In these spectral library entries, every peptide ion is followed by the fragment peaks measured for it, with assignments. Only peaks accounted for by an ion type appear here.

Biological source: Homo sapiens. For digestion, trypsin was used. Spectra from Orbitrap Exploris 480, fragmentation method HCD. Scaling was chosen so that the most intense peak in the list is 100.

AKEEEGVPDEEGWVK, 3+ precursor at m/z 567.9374
#1 129.102(100) <y1-H2O>
#2 130.086(20) <y1-NH3>
#3 147.113(27) <y1>
#4 159.091(69) <imm(W)>
#5 183.112(8) <b2-NH3>
#6 200.139(28) <b2>
#7 246.181(9) <y2>
#8 342.128(9) <PDE internal>
#9 480.225(45) <y8^2>
#10 489.282(12) <y4>
#11 626.276(9) <b6-H2O>
#12 644.286(18) <b6>
#13 743.354(12) <b7>
#14 747.369(13) <y6>
#15 862.393(34) <y7>
#16 959.446(30) <y8>
ID confidence: very high, 99%

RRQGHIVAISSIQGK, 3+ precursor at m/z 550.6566
#1 129.102(100) <y1-H2O>
#2 130.086(19) <y1-NH3>
#3 147.112(29) <y1>
#4 186.124(17) <y2-H2O>
#5 204.134(48) <y2>
#6 309.663(14) <b5-NH3^2>
#7 314.182(20) <y3-H2O>
#8 315.165(27) <y3-NH3>
#9 459.774(23) <b8^2>
#10 516.314(17) <b9^2>
#11 544.978(18) <precursor-NH3^3>
#12 545.314(21) <precursor-NH3^3 iso1>
#13 559.827(23) <b10^2>
#14 594.340(45) <b11-H2O^2>
#15 603.346(93) <b11^2>
#16 659.890(36) <b12^2>
#17 723.918(37) <b13^2>
#18 752.429(14) <b14^2>
ID confidence: very high, 99%

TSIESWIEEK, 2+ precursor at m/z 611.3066
#1 129.102(100) <y1-H2O>
#2 130.086(22) <y1-NH3>
#3 147.113(30) <y1>
#4 159.092(14) <imm(W)>
#5 161.092(21) <a2>
#6 189.087(18) <b2>
#7 387.189(12) <y3-H2O>
#8 518.276(14) <y4>
#9 791.390(24) <y6>
#10 920.435(26) <y7>
#11 1033.510(12) <y8>
ID confidence: very high, 99%

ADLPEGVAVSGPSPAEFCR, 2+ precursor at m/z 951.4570
#1 120.081(9) <imm(F)>
#2 175.119(12) <y1>
#3 199.108(7) <PE-CO internal>
#4 227.102(19) <PE internal>
#5 284.124(22) <PEG internal>
#6 383.191(20) <PEGV internal>
#7 425.195(8) <y3>
#8 454.229(19) <PEGVA internal>
#9 654.345(7) <a7>
#10 682.340(8) <b7>
#11 722.326(12) <y6>
#12 753.376(7) <b8>
#13 801.881(15) <y16^2>
#14 906.416(33) <y8>
#15 963.435(47) <y9>
#16 1050.467(100) <y10>
#17 1149.535(43) <y11>
#18 1220.573(87) <y12>
#19 1319.637(12) <y13>
#20 1376.662(27) <y14>
#21 1505.701(9) <y15>
#22 1602.750(17) <y16>
ID confidence: very high, 99%